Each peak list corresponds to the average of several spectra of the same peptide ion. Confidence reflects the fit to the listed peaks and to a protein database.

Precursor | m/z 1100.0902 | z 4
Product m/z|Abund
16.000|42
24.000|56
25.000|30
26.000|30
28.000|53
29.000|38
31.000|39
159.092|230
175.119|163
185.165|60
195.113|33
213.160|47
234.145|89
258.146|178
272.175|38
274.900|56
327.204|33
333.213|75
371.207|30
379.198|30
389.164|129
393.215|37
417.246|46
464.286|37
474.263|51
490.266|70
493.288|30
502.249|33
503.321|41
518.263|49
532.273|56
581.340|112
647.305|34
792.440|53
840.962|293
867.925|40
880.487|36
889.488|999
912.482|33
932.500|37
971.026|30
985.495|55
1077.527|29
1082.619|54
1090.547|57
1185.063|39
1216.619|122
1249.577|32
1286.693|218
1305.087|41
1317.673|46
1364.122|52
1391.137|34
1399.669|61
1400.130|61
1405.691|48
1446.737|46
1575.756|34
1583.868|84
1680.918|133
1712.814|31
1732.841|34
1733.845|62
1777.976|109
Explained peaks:
234.145	y2
333.213	y3
503.321	y5
932.500	y10
1286.693	y14
1583.868	y17
792.440	y17++
1680.918	y18
840.962	y18++
1777.976	y19
889.488	y19++
971.026	y20++
880.487	y19-H2O++
185.165	internal IV-CO
195.113	internal PP
213.160	internal IV
258.146	internal SGL
379.198	internal PPPS
Peptide candidates:
1) E[-18.0106]IQVENKAIGINFIDTYIRSGLYPPPSLPSGLGTEAAGIVSK (60%)
2) none of these (40%)

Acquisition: The sample material stems from Escherichia coli. The spectra were recorded with HCD fragmentation.